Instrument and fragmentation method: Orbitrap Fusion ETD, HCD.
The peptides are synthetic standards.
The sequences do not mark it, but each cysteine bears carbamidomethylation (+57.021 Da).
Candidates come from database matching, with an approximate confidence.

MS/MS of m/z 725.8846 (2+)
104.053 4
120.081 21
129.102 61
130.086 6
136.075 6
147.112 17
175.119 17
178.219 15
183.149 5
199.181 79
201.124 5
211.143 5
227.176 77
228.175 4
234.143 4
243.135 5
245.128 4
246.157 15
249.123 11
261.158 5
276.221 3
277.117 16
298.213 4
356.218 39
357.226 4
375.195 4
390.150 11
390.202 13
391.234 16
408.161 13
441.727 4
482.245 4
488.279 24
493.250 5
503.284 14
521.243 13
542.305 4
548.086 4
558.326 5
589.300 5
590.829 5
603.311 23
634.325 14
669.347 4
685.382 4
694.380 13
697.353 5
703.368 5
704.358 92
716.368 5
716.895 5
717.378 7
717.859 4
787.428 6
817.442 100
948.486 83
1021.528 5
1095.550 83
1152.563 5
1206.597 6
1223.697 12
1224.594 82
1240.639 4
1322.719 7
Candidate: LLEFMITDLEAR - confident, 99%
PTMs: none
Molecular formula: C65H107N15O20S
Theoretical neutral mass: 1449.7538 Da
Termini: one end was not made by the enzyme
Residues whose order the peaks leave open: none
Labelled peaks: y7 (817.442), y6 (704.358), y8 (948.486), y9 (1095.550), y10 (1224.594), a2 (199.181), b2 (227.176), b3 (356.218), y4 (488.279), y5 (603.311), immonium F (120.081), y1 (175.119), int(EF) (277.117), y2 (246.157), b5 (634.325), b4 (503.284), int(EFM) (408.161), int(LEFM) (521.243), int(LEF) (390.202), int(EF-CO) (249.123), int(EFM-H2O) (390.150), precursor-NH3++ (717.378), int(LE) (243.135), int(FMIT) (493.250), y3 (375.195), immonium M (104.053), y11++ (669.347), b2 M+1 (228.175), b3 M+1 (357.226), int(MI) (245.128)